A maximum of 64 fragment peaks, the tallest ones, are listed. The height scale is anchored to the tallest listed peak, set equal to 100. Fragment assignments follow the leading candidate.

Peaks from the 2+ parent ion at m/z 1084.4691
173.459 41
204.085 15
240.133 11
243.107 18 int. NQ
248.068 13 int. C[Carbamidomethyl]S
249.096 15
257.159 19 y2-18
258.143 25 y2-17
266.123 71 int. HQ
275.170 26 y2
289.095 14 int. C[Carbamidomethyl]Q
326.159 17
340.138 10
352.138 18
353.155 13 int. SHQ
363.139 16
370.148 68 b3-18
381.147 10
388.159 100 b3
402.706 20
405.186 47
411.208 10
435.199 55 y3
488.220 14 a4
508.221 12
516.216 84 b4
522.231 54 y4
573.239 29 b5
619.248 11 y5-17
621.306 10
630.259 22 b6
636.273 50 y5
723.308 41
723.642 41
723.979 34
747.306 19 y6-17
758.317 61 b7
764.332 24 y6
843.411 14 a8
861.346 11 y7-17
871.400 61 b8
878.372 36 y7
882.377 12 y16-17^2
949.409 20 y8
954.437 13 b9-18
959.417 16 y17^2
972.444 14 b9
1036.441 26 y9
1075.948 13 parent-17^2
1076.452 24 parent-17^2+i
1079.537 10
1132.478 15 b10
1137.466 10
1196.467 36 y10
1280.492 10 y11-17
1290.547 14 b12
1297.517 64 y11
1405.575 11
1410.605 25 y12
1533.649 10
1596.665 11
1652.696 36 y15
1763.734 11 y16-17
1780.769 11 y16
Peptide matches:
  YSHQGGQITC[Carbamidomethyl]SANQNSC[Carbamidomethyl]QK (prob. 0.99)
PTMs: carbamidomethylation on C10 and carbamidomethylation on C17; Theoretical neutral mass: 2166.9171 Da; Intensity explained: 75%; Cleavages seen: 16 of 18; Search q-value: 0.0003; Observed mass: 2166.924 Da; Residues whose order the peaks leave open: Y1-S2, Q18-K19

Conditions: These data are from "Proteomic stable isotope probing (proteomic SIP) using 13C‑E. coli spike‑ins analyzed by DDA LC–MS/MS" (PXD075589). The protein sample was treated with trypsin for digestion. Acquisition details: instrument Orbitrap Fusion, fragmentation HCD.